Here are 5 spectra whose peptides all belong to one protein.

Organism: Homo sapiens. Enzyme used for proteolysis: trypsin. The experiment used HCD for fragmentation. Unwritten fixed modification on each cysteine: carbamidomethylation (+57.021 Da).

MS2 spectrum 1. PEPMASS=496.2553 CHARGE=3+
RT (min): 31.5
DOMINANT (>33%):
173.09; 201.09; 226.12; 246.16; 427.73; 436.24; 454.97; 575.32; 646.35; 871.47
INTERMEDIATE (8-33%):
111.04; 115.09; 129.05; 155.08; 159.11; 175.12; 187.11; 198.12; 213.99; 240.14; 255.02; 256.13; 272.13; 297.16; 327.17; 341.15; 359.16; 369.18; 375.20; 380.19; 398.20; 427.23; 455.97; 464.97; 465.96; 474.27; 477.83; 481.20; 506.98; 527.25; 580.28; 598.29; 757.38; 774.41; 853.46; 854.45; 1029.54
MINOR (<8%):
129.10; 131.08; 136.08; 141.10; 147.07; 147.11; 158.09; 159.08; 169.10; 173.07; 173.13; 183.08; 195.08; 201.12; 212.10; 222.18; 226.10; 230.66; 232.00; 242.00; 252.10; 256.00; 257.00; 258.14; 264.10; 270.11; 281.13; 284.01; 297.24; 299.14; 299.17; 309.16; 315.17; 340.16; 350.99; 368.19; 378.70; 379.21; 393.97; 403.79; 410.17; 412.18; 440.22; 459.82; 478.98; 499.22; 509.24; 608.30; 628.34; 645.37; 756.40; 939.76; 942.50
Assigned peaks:
y1 +R 175.12
y2 +A 246.16
y3 +Q[+0.9840] 375.20
y4 +V 474.27
y5 +T 575.32
y6 +A 646.35
y7 +Q 774.41
y8 +P 871.47
y8^2 436.24
y9 +A 942.50
y10 +S 1029.54
b2 +AE 201.09
b3 +A 272.13
b4 +S 359.16
y1-17 158.09
y6-18 628.34
y6-17^2 315.17
y7-18 756.40
y7-17 757.38
y7-18^2 378.70
y8-18 853.46
y8-18^2 427.23
y8-17^2 427.73
b2-18 183.08
b4-18 341.15
b5-18 440.22
b6-18 527.25
b7-18 598.29
a2 173.09
AS-28 internal 131.08
AP-28 internal 141.10
AS internal 159.08
SV-28 internal 159.11
AP internal 169.10
TV-28 internal 173.13
SV internal 187.11
PQ-28 internal 198.12
TV internal 201.12
PQ internal 226.12
ASV-18 internal 240.14
SAP internal 256.13
ASV internal 258.14
APQ internal 297.16
APQA internal 368.19
PQAT internal 398.20
Best hit: AEASVSAPQATVQ[+0.9840]AR - 99%

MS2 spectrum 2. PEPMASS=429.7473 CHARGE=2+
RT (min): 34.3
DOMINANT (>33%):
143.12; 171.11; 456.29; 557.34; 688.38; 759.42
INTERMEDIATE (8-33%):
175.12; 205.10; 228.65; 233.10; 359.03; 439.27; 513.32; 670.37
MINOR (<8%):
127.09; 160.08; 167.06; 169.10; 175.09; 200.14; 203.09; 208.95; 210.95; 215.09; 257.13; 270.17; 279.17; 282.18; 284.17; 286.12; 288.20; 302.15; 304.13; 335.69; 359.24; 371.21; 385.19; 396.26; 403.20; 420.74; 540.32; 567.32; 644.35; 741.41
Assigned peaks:
y1 +R 175.12
y2 +L 288.20
y3 +A 359.24
y4 +P 456.29
y4^2 228.65
y5 +T 557.34
y5^2 279.17
y6 +M 688.38
y7 +A 759.42
b2 +VA 171.11
b3 +M 302.15
b4 +T 403.20
y4-17 439.27
y5-17 540.32
y5-18^2 270.17
y6-18 670.37
y6-18^2 335.69
y7-18 741.41
y7-18^2 371.21
b4-18 385.19
a2 143.12
precursor-18^2 420.74
PA internal 169.10
AM-28 internal 175.09
AM internal 203.09
MT-28 internal 205.10
MT-18 internal 215.09
MT internal 233.10
PAL internal 282.18
AMT-18 internal 286.12
AMT internal 304.13
Best hit: VAMTPALR - 99%

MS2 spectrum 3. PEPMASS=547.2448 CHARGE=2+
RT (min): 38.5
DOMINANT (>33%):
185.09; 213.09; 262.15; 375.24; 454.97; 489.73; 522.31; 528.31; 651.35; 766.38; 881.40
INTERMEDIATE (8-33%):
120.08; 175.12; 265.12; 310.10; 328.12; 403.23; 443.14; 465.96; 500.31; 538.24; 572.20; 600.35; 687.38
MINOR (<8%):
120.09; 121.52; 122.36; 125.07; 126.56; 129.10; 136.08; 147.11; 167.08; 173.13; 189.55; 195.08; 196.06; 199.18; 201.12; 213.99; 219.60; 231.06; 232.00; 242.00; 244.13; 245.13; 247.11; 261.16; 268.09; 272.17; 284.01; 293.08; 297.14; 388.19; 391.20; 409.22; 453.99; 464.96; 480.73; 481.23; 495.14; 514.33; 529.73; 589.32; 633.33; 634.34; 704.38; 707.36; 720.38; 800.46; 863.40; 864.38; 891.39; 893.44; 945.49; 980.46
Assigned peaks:
y1 +R 175.12
y2 +S 262.15
y3 +L 375.24
y4 +F 522.31
y5 +E 651.35
y6 +D 766.38
y7 +D 881.40
y8^2 +P 489.73
b2 +N[+0.9840]P 213.09
b3 +D 328.12
b4 +D 443.14
y2-17 245.13
y5-18 633.33
y7-18 863.40
y7-17 864.38
y8-18^2 480.73
b2-18 195.08
b2-17 196.06
b3-18 310.10
a2 185.09
precursor-18^2 538.24
LS-28 internal 173.13
LS internal 201.12
DD internal 231.06
FL internal 261.16
imm(F) 120.08
y8-18^2 13C 481.23
Best hit: N[+0.9840]PDDEFLSR - 99%

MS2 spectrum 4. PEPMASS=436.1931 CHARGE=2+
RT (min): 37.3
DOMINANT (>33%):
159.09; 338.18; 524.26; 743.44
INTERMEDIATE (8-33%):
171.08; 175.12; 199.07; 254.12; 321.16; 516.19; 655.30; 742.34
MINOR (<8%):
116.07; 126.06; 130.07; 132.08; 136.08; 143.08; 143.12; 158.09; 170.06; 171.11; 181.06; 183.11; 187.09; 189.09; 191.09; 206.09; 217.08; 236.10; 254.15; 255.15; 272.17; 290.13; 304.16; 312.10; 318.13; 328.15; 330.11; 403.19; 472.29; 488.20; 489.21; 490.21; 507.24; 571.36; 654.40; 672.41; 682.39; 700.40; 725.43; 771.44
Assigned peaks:
y1 +R 175.12
y2 +Y 338.18
y3 +W 524.26
y4 +M 655.30
y4^2 328.15
y5 +S 742.34
b2 +ES 217.08
y1-17 158.09
y2-17 321.16
y3-17 507.24
b2-18 199.07
b3-18 330.11
b4-18 516.19
a2 189.09
MW-28 internal 290.13
MW internal 318.13
imm(Y) 136.08
imm(W) 159.09
Best hit: ESMWYR - 99%

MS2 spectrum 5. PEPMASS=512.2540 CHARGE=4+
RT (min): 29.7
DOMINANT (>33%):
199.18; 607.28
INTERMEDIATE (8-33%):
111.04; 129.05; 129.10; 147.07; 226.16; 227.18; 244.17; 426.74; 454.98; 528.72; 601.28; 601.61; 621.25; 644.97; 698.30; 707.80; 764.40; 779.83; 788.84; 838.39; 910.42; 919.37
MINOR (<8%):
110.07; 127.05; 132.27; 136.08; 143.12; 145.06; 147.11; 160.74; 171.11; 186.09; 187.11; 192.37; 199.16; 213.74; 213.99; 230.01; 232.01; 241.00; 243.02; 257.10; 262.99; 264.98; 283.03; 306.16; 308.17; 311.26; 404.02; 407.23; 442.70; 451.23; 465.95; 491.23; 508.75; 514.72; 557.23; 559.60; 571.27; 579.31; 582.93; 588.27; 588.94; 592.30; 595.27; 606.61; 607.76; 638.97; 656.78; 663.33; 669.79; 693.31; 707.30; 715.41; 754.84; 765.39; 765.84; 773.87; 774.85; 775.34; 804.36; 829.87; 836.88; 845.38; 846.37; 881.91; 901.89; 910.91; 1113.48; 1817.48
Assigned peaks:
y1 +K 147.11
y2 +P 244.17
y3 +Y 407.23
y5 +AT 579.31
y7 +GQ 764.40
y9^2 +DH 508.75
y14^2 773.87
y15^2 +E 838.39
y16^2 +S 881.91
y16^3 588.27
y17^2 +G 910.42
y17^3 607.28
y18^3 +L 644.97
b2 +LL 227.18
b17^3 601.61
y1-18 129.10
y2-18 226.16
y15-17^2 829.87
a2 199.18
GS-18 internal 127.05
LG-28 internal 143.12
GS internal 145.06
LG internal 171.11
GQ internal 186.09
imm(H) 110.07
imm(Y) 136.08
Best hit: LLGSESTRGEDHGQATYPK - 99%

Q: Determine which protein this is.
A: Paraneoplastic antigen-like protein 5 (PNMA5, Q96PV4).

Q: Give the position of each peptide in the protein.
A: NPDDEFLSR (97-105), ESMWYR (152-157), VAMTPALR (296-303), AEASVSAPQATVQAR (358-372), LLGSESTRGEDHGQATYPK (395-413).

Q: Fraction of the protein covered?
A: Of the 448 residues in the protein, the peptides cover 57, or 13%.